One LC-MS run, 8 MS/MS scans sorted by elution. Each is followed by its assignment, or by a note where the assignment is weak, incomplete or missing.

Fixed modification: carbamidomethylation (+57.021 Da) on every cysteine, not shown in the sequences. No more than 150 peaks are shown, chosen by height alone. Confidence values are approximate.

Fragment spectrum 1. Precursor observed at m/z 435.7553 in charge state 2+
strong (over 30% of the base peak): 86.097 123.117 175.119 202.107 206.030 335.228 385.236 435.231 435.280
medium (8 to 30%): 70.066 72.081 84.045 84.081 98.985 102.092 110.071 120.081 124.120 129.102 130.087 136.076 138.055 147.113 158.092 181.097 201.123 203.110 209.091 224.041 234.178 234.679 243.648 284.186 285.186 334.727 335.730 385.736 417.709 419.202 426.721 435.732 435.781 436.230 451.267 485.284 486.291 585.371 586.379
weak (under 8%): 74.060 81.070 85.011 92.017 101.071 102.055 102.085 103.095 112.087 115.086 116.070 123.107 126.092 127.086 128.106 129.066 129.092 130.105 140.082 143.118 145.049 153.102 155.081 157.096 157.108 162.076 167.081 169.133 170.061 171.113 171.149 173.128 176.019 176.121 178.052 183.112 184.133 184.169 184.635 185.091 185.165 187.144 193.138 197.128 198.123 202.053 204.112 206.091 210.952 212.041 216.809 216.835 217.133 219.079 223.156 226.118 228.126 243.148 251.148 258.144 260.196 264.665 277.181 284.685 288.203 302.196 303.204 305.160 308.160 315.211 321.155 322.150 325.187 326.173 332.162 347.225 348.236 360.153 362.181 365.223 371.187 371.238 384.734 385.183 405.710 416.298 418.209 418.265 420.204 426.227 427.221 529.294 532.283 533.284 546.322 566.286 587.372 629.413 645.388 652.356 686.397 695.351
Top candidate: [Delta:H(2)C(2)]-QAVQASIK
Match probability: 0.40
Ion assignments: imm(L/I) (86.097), y1-H2O (129.102), y1 (147.113), imm(K-NH3) (84.081), imm(V) (72.081), y1-NH3 (130.087), b2-NH3 (209.091), imm(Q-NH3) (84.045), y4-NH3^2+ (201.123), a2 (198.123), a1 (127.086), imm(Q) (101.071), b1 (155.081), y4 (418.265), b2 (226.118), y5-NH3 (529.294), y2 (260.196), b3 (325.187), y5 (546.322), y3 (347.225), b3-NH3 (308.160), y6 (645.388), y1-H2O iso1 (130.105)

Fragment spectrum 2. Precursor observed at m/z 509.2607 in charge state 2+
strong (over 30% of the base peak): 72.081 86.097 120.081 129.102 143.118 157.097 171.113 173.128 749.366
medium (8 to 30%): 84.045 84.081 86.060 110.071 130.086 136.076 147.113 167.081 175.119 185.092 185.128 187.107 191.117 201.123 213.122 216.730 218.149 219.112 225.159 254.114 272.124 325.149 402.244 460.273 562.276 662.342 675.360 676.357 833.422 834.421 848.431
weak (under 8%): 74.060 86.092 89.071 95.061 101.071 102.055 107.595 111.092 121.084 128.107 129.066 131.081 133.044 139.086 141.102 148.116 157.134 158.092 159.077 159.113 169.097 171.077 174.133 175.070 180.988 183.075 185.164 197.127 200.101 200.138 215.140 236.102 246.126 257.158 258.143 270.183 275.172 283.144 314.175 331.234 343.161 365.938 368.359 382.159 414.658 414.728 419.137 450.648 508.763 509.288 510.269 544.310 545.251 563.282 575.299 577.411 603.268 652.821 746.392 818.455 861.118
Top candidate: [Acetyl]-AASALCAGVR
Match probability: 0.80
Ion assignments: imm(V) (72.081), imm(L/I) (86.097), a2 (157.097), y5 (562.276), y8 (833.422), a1 (86.060), y1 (175.119), b2 (185.092), y6 (675.360), b3-H2O (254.114), b4-H2O (325.149), b3 (272.124), y4 (402.244), b2-H2O (167.081), y8 iso1 (834.421), y6 iso1 (676.357), y5 iso1 (563.282), y7 (746.392), y5-NH3 (545.251), b4 (343.161), y1-NH3 (158.092), y2-NH3 (257.158), imm(C(cam)) (133.044)

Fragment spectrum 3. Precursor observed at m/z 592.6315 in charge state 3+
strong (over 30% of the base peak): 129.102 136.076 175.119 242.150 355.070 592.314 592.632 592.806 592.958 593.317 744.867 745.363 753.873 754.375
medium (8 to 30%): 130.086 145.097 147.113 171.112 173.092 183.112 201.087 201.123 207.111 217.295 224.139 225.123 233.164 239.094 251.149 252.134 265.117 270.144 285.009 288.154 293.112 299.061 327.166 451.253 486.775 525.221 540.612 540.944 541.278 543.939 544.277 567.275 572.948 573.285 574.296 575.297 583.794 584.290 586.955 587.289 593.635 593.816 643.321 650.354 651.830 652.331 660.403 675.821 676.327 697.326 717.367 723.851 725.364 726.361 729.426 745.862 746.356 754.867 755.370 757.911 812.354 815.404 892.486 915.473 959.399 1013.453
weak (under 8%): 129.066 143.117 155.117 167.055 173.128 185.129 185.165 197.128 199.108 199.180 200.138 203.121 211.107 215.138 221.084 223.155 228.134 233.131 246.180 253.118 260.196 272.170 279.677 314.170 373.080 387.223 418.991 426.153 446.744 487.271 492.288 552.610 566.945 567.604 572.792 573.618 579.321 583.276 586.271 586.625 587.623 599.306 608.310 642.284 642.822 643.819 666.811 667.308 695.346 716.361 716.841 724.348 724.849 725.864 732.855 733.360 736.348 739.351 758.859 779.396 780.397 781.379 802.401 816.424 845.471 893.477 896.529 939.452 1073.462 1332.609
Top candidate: [Acetyl]-NLGFSAGDREENIRR
Match probability: 0.80
Ion assignments: y13^2+ (753.873), a2 (242.150), y1 (175.119), y13^2+ iso1 (754.375), precursor^3+ (592.632), y13-NH3^2+ (745.363), y13-H2O^2+ (744.867), precursor-NH3^3+ (586.955), precursor-NH3^3+ iso1 (587.289), y13-NH3^2+ iso1 (745.862), b2 (270.144), y12^2+ (725.364), y11^2+ (651.830), y11^2+ iso1 (652.331), y7^2+ (486.775), y8^2+ (544.277), y11-NH3^2+ (643.321), b3 (327.166), b2-H2O (252.134), y14^3+ (540.612), y14^3+ iso1 (540.944), y12^2+ iso2 (726.361), y14^3+ iso2 (541.278), y11-H2O^2+ (642.822), precursor-NH3^3+ iso2 (587.623), y12-NH3^2+ (716.841), precursor-H2O^3+ (586.625), y11-NH3^2+ iso1 (643.819), y12^2+ iso1 (725.864), y10^2+ (608.310), y4^2+ (279.677), a1 (129.066), y12-H2O^2+ (716.361), y9^2+ (572.792), y6 (816.424), y10-H2O^2+ (599.306), b2-NH3 (253.118)

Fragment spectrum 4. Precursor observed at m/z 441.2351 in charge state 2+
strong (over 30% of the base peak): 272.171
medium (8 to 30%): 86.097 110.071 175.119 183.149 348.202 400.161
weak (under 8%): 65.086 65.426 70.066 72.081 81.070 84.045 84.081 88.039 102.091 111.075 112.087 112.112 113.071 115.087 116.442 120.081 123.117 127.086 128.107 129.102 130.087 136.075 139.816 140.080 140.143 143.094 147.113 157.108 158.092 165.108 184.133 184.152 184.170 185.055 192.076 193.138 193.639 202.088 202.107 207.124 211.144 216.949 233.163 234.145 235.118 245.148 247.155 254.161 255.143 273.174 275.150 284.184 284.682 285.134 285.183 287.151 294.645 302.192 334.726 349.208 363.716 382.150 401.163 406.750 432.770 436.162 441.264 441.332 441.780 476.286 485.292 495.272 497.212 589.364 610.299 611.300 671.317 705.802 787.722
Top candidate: [Delta:H(2)C(2)]-LAHFDPR
Match probability: 0.85
Ion assignments: y2 (272.171), imm(H) (110.071), y1 (175.119), int(HFD) (400.161), a2 (183.149), b3 (348.202), imm(L/I) (86.097), y2 iso1 (273.174), imm(P) (70.066), b5 (610.299), imm(F) (120.081), a1 (112.112), y2-NH3 (255.143), b2 (211.144), int(HFDP) (497.212), int(HF) (285.134), y2-H2O (254.161), int(HFD) iso1 (401.163), b5 iso1 (611.300), imm(R-NH3) (112.087), y5 (671.317), y1-NH3 (158.092), imm(H) iso1 (111.075), b3 iso1 (349.208), b4 (495.272), a2 iso1 (184.152), imm(D) (88.039), y1-H2O (157.108)

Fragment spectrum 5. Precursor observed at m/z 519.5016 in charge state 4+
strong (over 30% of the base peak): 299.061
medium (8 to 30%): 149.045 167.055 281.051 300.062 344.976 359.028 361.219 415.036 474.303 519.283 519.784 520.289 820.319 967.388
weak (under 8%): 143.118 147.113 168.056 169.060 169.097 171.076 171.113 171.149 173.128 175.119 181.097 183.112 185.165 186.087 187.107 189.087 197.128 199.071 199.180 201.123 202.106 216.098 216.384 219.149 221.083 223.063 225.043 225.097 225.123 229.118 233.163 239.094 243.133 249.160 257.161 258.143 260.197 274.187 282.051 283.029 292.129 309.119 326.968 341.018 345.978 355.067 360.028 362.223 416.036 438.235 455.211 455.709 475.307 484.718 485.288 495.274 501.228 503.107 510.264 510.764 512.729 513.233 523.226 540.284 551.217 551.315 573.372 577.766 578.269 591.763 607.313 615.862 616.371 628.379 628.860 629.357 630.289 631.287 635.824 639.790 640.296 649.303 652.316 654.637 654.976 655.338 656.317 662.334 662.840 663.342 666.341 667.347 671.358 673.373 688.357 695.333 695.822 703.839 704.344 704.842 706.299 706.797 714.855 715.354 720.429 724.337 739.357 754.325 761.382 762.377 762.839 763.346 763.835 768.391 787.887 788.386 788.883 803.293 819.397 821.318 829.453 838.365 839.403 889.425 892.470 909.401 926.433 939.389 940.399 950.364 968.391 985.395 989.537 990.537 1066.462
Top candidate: no peptide assigned

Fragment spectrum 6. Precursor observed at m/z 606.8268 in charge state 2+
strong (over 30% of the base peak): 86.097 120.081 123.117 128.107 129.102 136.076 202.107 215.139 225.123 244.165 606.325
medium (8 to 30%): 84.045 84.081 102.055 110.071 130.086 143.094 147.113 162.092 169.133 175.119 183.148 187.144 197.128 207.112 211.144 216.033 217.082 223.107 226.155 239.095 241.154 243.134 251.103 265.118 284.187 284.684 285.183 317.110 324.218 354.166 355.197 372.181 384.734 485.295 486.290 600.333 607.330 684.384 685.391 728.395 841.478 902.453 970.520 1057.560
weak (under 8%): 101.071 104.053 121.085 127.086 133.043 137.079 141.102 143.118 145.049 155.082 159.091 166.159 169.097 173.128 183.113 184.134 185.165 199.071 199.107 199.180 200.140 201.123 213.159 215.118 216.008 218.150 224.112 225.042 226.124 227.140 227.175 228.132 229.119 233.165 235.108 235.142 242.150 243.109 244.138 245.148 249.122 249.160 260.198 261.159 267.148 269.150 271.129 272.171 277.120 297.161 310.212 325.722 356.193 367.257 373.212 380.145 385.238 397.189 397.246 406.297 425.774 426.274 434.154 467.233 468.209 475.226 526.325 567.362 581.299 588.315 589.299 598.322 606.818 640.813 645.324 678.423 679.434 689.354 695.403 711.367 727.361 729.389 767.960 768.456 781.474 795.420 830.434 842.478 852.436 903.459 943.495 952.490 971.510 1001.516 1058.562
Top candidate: [Acetyl]-LSELQNLEPK
Match probability: 0.85
Ion assignments: a1 (128.107), imm(L/I) (86.097), y2 (244.165), y1-H2O (129.102), b2-H2O (225.123), a2 (215.139), y1 (147.113), imm(K-NH3) (84.081), b2 (243.134), b3-H2O (354.166), y6 (728.395), y8 (970.520), y7 (841.478), y1-NH3 (130.086), y9 (1057.560), b3 (372.181), imm(E) (102.055), y5 (600.333), imm(E-H2O) (84.045), y3-H2O (355.197), y4 (486.290), y2-H2O (226.155), y6-NH3^2+ (356.193), precursor-NH3^2+ (598.322), imm(Q) (101.071), y3 (373.212), y7 iso1 (842.478), y6-NH3 (711.367), y9 iso1 (1058.562), y2-NH3 (227.140), b6 (727.361), b2 iso1 (244.138)

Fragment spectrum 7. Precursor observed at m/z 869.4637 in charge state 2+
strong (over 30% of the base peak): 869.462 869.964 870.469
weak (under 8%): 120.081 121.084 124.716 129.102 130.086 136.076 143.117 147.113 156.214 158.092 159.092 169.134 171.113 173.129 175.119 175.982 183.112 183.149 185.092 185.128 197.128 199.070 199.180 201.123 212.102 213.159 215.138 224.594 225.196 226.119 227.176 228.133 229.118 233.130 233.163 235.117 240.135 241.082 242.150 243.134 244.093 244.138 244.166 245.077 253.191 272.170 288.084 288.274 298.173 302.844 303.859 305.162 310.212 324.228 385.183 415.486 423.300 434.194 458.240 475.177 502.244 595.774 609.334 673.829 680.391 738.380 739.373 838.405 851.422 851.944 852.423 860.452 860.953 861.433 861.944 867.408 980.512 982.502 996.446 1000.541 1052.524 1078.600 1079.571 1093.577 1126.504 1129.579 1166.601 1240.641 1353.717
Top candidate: [Acetyl]-RGELFLLEESSIFR
Match probability: 0.85
Ion assignments: precursor^2+ (869.462), precursor^2+ iso1 (869.964), precursor^2+ iso2 (870.469), imm(F) (120.081), y1 (175.119), precursor-NH3^2+ (860.953), b8 (1000.541), precursor-H2O^2+ (860.452), y5 (609.334), b9 (1129.579), y8 (980.512), y7 (867.408), y11 (1353.717), y6 (738.380), y2-NH3 (305.162), y10 (1240.641), imm(F) iso1 (121.084), y9 (1093.577), b3 (385.183), y1-NH3 (158.092)

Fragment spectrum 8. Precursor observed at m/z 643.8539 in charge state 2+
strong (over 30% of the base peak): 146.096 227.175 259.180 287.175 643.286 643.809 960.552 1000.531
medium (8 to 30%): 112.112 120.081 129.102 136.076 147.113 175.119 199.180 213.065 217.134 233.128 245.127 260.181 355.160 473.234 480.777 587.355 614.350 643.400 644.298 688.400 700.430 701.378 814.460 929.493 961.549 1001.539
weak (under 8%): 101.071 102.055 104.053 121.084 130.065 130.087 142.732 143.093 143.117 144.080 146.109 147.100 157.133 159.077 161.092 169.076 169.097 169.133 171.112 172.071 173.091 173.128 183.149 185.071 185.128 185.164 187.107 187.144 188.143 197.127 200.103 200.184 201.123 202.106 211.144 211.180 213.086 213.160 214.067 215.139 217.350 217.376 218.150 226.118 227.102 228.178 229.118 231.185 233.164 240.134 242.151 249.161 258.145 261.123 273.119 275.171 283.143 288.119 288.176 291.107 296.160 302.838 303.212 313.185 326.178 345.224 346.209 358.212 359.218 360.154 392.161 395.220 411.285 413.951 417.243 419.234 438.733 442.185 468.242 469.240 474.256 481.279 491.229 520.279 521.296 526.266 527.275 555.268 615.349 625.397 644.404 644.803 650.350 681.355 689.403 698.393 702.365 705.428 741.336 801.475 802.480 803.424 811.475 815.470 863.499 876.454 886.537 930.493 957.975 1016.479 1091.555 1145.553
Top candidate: [Delta:H(2)C(2)]-IFADLSPQEIK
Match probability: 0.85
Ion assignments: a2 (259.180), b2 (287.175), y9 (1000.531), y5 (614.350), imm(F) (120.081), b4 (473.234), y6 (701.378), y1-H2O (129.102), y7 (814.460), y8 (929.493), y1 (147.113), y9 iso1 (1001.539), int(PQE) (355.160), a1 (112.112), a2 iso1 (260.181), int(PQEI) (468.242), y5 iso1 (615.349), b3 (358.212), y1-NH3 (130.087), y8 iso1 (930.493), imm(E) (102.055), imm(Q) (101.071), y7 iso1 (815.470), b2 iso1 (288.176), imm(F) iso1 (121.084), b3 iso1 (359.218)

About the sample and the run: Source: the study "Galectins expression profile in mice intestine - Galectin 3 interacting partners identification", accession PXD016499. The sample is from Mus musculus. Proteolysis was carried out with trypsin. The peptide ions were fragmented by HCD.